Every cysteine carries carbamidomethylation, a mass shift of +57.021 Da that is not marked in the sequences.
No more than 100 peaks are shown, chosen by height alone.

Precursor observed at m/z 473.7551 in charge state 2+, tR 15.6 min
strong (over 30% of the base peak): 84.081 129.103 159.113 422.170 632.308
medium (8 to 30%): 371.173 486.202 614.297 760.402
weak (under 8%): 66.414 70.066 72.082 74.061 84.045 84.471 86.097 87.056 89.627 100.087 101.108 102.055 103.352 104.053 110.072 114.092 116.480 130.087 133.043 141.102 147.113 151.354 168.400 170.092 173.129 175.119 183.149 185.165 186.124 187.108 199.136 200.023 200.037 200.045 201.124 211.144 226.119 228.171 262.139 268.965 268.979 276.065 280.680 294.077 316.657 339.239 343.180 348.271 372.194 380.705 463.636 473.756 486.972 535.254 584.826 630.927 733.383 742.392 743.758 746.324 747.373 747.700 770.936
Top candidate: SVKPICDK (0.99)
Chemical formula: C40H71N11O13S
Explained intensity: 84%
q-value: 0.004
Neutral mass: 945.496 Da
Termini: one end was not made by the enzyme
Order not fixed by the main ion series: S1-V2
Annotated peaks: 129.103 [y1-H2O+], 632.308 [y5+], 159.113 [a2+], 422.170 [y3+], 84.081 [imm. K-NH3], 760.402 [y6+], 486.202 [internal PICD], 371.173 [internal PIC], 614.297 [y5-H2O+], 72.082 [imm. V], 187.108 [b2+], 147.113 [y1+], 70.066 [imm. P], 535.254 [y4+], 380.705 [y6++], 86.097 [imm. L/I], 183.149 [internal PI-CO], 473.756 [p++], 742.392 [y6-H2O+], 316.657 [y5++], 130.087 [y1-NH3+], 228.171 [internal VK], 101.108 [imm. K], 211.144 [internal PI], 372.194 [y6-NH3++], 276.065 [internal CD], 339.239 [internal KPI], 133.043 [imm. C(cam)], 262.139 [y2+]

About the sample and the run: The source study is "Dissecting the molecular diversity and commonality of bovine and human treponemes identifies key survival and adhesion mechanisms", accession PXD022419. Recorded for this sample: organism: Treponema phagedenis; material: cell pellet. Peptides were generated by digestion with trypsin. The measurements were made on Q Exactive.